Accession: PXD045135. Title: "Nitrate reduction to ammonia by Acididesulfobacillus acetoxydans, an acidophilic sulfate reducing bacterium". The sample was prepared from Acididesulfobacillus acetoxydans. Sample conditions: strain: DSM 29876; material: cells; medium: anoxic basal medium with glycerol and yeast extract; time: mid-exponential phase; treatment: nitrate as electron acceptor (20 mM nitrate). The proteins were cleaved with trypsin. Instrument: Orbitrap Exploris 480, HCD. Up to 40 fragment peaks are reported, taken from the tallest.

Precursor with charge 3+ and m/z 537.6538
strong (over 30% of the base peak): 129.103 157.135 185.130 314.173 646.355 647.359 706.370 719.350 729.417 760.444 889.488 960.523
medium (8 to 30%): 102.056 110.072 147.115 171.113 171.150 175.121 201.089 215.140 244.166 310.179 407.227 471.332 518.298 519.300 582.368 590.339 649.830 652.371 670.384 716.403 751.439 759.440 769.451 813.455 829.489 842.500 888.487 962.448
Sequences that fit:
#1 EKAVIEVLEEPVKK | 90%
Molecular formula: C73H127N17O23 | Calculated monoisotopic mass: 1609.9291 Da | Share of listed intensity explained: 20% | Protein match: RNA-binding protein KhpB (khpB, A0A8S0W1S5) | Observed mass: 1609.940 Da | Order taken from the database: E1-E6, P11-K13
Explained peaks: y1 147.115, y4 471.332, y6 729.417, y7 842.500, b6 670.384, b7 769.451, y1-H2O 129.103, y5-H2O 582.368, b6-H2O 652.371, b7-H2O 751.439, a1 102.056
Looks chimeric with: IAELGAEITR, charge 2, m/z 536.81; its peaks: y1 175.121, b2 185.130, b3 314.173, y4 518.298, y6 646.355, y7 759.440, y8 888.487